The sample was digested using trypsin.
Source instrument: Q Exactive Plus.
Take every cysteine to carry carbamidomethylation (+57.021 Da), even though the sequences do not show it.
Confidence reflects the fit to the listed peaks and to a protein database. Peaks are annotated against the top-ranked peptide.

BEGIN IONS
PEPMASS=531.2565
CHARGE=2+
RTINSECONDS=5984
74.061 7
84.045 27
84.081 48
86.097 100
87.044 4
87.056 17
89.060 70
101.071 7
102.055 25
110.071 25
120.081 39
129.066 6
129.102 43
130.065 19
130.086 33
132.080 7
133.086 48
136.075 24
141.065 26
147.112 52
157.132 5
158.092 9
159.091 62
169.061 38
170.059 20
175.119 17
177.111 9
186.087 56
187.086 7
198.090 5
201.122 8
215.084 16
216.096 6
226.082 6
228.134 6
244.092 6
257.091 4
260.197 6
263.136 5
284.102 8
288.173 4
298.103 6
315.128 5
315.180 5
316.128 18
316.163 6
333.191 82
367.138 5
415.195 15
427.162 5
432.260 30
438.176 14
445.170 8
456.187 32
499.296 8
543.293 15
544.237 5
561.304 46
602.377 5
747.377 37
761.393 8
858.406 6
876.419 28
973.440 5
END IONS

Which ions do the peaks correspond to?
84.045 → immonium E-H2O
84.081 → immonium K-NH3
87.056 → immonium N
102.055 → immonium E
129.102 → y1-H2O
130.086 → y1-NH3
147.112 → y1
158.092 → a2
159.091 → immonium W
169.061 → b2-NH3
186.087 → b2
298.103 → b3-NH3
315.128 → b3
315.180 → y2-H2O
316.163 → y2-NH3
333.191 → y2
415.195 → internal-WEV
427.162 → internal-EWE-H2O
432.260 → y3
445.170 → internal-EWE
543.293 → y4-H2O
544.237 → internal-EWEV
561.304 → y4
747.377 → y5
858.406 → y6-H2O
876.419 → y6
973.440 → y7-NH3

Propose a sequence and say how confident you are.
- ANEWEVWK, probability 99%

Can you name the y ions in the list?
y1, y2, y3, y4, y5 and y6.